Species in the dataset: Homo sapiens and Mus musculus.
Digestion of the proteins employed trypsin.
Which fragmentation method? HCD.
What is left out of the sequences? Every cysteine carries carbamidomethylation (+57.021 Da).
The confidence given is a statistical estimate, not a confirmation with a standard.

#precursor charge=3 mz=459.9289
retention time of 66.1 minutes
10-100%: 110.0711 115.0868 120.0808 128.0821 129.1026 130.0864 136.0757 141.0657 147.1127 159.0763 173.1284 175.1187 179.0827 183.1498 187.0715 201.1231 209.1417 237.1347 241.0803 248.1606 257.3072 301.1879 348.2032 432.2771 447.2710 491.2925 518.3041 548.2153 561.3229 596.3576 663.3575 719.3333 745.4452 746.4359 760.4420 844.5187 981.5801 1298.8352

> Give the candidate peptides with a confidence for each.
ADPLHVALEIATK [99%]

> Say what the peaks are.
110.0711 H immonium, 129.1026 y1-H2O, 130.0864 y1-NH3, 147.1127 y1, 159.0763 a2, 187.0715 b2, 209.1417 HV-CO internal, 237.1347 HV internal, 248.1606 y2, 301.1879 y3-H2O, 348.2032 PLH internal, 432.2771 y4, 447.2710 PLHV internal, 491.2925 y9++, 561.3229 y5, 596.3576 y11++, 745.4452 y7, 844.5187 y8, 981.5801 y9

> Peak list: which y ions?
y1, y2, y4, y5, y7, y8, y9 and y11.

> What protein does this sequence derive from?
Rho GTPase-activating protein 39 (Arhgap39, P59281, Mus musculus), residues 754 to 766.

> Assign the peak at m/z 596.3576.
The signal at m/z 596.3576 corresponds to y11++, namely the last 11 residues (PLHVALEIATK), charge 2+.

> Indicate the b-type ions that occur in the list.
b2.